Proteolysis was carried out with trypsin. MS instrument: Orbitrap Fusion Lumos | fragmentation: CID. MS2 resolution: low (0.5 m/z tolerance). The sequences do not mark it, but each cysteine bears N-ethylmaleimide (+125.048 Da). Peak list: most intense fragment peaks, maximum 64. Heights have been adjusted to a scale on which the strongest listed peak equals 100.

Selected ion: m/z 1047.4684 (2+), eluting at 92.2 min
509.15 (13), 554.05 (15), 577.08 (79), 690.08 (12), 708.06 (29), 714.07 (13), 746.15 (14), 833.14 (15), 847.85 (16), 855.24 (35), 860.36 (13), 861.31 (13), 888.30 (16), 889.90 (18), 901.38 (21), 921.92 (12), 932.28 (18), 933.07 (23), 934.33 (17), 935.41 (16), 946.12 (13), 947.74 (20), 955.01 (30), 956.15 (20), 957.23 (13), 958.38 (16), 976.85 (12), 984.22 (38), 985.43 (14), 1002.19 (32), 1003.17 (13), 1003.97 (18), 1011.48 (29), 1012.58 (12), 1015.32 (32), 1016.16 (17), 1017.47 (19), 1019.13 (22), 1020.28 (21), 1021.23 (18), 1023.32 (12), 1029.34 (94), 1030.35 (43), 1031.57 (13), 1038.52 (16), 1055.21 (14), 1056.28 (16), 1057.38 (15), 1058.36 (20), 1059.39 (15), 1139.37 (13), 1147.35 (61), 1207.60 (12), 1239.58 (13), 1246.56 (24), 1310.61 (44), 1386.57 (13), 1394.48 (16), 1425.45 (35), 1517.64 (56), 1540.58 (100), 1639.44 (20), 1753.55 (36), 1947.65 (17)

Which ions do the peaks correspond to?
1540.58 → y12
577.08 → y5
1147.35 → y9
1517.64 → b13
1310.61 → y10
984.22 → y8
1753.55 → y14
1425.45 → y11
855.24 → y7
708.06 → y6
1639.44 → y13
1947.65 → b17
1038.52 → precursor-18(2+)
554.05 → b6
1386.57 → b12
1239.58 → b11

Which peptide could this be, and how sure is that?
IAGVNVDDYYEM(+15.99)MPGFEK (0.85)

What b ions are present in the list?
b6, b11, b12, b13 and b17.

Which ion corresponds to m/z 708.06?
m/z 708.06 is y6: the last 6 residues (MPGFEK), charge 1+.

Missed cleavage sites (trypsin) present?
No missed cleavages.